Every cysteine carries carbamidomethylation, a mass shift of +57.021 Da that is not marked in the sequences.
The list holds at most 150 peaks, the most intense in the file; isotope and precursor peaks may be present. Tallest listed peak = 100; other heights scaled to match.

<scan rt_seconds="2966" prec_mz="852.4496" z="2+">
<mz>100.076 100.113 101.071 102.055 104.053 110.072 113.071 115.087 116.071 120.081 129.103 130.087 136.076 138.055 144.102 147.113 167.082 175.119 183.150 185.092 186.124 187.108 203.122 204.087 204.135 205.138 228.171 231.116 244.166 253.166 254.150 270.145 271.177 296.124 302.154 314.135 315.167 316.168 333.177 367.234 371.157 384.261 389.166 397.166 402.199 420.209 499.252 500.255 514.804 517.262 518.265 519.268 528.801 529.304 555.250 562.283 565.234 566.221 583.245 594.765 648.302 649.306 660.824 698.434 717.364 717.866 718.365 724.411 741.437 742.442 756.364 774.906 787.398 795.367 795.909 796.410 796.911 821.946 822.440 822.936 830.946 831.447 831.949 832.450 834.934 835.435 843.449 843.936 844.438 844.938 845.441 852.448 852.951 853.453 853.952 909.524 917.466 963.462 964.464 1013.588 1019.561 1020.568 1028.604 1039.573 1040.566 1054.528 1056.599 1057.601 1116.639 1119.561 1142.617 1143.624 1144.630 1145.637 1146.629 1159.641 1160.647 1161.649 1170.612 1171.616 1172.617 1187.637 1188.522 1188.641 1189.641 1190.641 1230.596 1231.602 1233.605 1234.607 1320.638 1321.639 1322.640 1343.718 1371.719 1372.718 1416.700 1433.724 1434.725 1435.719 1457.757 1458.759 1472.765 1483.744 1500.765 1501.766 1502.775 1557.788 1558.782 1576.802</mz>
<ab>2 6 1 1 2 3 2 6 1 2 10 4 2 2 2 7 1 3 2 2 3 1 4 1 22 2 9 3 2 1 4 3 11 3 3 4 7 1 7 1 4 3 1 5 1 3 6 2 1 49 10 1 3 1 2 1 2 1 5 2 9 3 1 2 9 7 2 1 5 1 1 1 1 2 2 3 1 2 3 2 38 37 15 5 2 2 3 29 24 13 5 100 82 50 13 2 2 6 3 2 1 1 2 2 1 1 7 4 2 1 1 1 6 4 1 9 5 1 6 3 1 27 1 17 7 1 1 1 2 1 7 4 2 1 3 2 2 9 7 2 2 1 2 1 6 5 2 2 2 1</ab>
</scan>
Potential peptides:
- LR[Deamidated]ISNRPAFMPSEGK, 0.99
PTMs: citrullination on R2 | Elemental formula: C74H122N22O22S | Monoisotopic mass: 1702.8825 Da | Precursor error: +1.3 ppm | Bonds covered: 13 of 14 | Neutral mass: 1702.885 Da
Fragment assignments: 852.448 is parent++, 852.951 is parent++ iso1, 853.453 is parent++ iso2, 517.262 is y5, 843.936 is parent-NH3++, 1187.637 is b10, 844.438 is parent-NH3++ iso1, 204.135 is y2, 1188.641 is b10 iso1, 853.952 is parent++ iso3, 844.938 is parent-NH3++ iso2, 271.177 is b2, 129.103 is y1-H2O, 518.265 is y5 iso1, 717.364 is y13++, 1433.724 is y13, 1159.641 is a10, 648.302 is y6, 1056.599 is b9, 147.113 is y1, 315.167 is y3-H2O, 1434.725 is y13 iso1, 333.177 is y3, 1320.638 is y12, 1189.641 is b10 iso2, 717.866 is y13++ iso1, 499.252 is y5-H2O, 963.462 is y9, 1170.612 is b10-NH3, 1500.765 is b13, 1160.647 is a10 iso1, 741.437 is b6, 845.441 is parent-NH3++ iso3, 1501.766 is b13 iso1, 1057.601 is b9 iso1, 130.087 is y1-NH3, 314.135 is internal PSE, 254.150 is b2-NH3, 1321.639 is y12 iso1, 371.157 is internal PSEG, 1171.616 is b10-NH3 iso1, 186.124 is y2-H2O, 384.261 is b3, 296.124 is internal PSE-H2O, 420.209 is y4, 796.410 is y14++ iso1, 843.449 is parent-H2O++, 964.464 is y9 iso1, 1371.719 is b12, 528.801 is b9++, 649.306 is y6 iso1, 718.365 is y13++ iso2, 909.524 is b8, 120.081 is imm(F), 795.367 is y7, 795.909 is y14++, 185.092 is internal PS, 1502.775 is b13 iso2, 1435.719 is y13 iso2, 1322.640 is y12 iso2, 104.053 is imm(M), 1233.605 is y11, 1039.573 is b9-NH3, 1028.604 is a9, 1416.700 is y13-NH3, 1372.718 is b12 iso1, 1558.782 is b14 iso1, 205.138 is y2 iso1, 1557.788 is b14, 500.255 is y5-H2O iso1, 1472.765 is a13, 1483.744 is b13-NH3, 742.442 is b6 iso1, 167.082 is internal PS-H2O, 529.304 is b9++ iso1, 1161.649 is a10 iso2, 402.199 is y4-H2O, 724.411 is b6-NH3, 1172.617 is b10-NH3 iso2, 660.824 is y12++, 796.911 is y14++ iso2, 253.166 is b2-H2O, 519.268 is y5 iso2, 787.398 is y14-NH3++, 1119.561 is y10, 367.234 is b3-NH3, 187.108 is y2-NH3, 316.168 is internal PAF, 1190.641 is b10 iso3, 102.055 is imm(E), 1343.718 is a12, 1234.607 is y11 iso1

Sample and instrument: The sample was obtained from Homo sapiens. The proteins had been digested by trypsin. Fragmentation | HCD.